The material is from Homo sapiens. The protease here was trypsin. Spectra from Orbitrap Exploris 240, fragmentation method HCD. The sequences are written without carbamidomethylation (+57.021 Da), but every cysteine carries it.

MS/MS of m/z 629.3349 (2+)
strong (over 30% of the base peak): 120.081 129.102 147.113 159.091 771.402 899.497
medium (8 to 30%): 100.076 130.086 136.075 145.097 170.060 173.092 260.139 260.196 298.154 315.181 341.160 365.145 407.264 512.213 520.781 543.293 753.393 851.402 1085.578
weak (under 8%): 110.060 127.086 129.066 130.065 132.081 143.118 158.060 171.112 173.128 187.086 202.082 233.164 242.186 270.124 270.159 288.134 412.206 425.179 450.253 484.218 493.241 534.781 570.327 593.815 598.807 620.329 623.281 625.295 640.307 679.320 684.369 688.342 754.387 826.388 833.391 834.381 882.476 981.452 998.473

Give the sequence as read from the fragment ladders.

The precursor's neutral mass is 1256.655 Da, given m/z 629.3349 and charge 2+.

Stepping through the y ions from the C-terminus, beginning from water plus a proton (19.018):
y1 147.113: +128.095 = K
y2 260.196: +113.083 = L/I
y3 407.264: +147.068 = F
y4 570.327: +163.063 = Y
y5 684.369: +114.042 = N
y6 771.402: +87.033 = S
y7 899.497: +128.095 = K
y8 1085.578: +186.081 = W
Delta mass, final y ion to intact peptide (MH+): 172.08 = a gap that may be A + T (this step gives no order)

Starting from a proton (1.007), the b series reads from the N-terminus:
b2 173.092: +172.085 = a gap that may be A + T (this step gives no order)
b? 688.342: +515.250 = an open gap
b? 851.402: +163.060 = Y
b? 998.473: +147.071 = F
Beyond the last b ion, up to the whole peptide (MH+, less water): 241.18 = a gap that may be K + L/I (this step gives no order)

Reading, N- to C-terminus: [gap 172.085]WKSNYFLK (unresolved stretches are given as masses). I and L are not distinguished.

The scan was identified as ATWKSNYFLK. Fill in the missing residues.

172.085 Da is AT, whose residues add up to 172.085.
Peptide mass: 1256.655 Da (calculated).

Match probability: 99%
Peak annotations: y1 147.113, y2 260.196, y3 407.264, y4 570.327, y5 684.369, y6 771.402, y7 899.497, y7^2 450.253, y8 1085.578, y8^2 543.293, y9^2 593.815, b2 173.092, b6 688.342, b7 851.402, b8 998.473, y1-H2O 129.102, y1-NH3 130.086, y2-H2O 242.186, y6-H2O 753.393, y7-NH3 882.476, y8-NH3^2 534.781, b3-H2O 341.160, b7-H2O 833.391, b7-NH3 834.381, b8-NH3 981.452, a2 145.097, prec-H2O^2 620.329, int(SN) 202.082, int(TW-CO) 260.139, int(TW-H2O) 270.124, int(TW) 288.134, int(WK) 315.181, int(SNY) 365.145, int(NYF) 425.179, int(KSNY) 493.241, int(SNYF) 512.213, imm. F 120.081, imm. Y 136.075, imm. W 159.091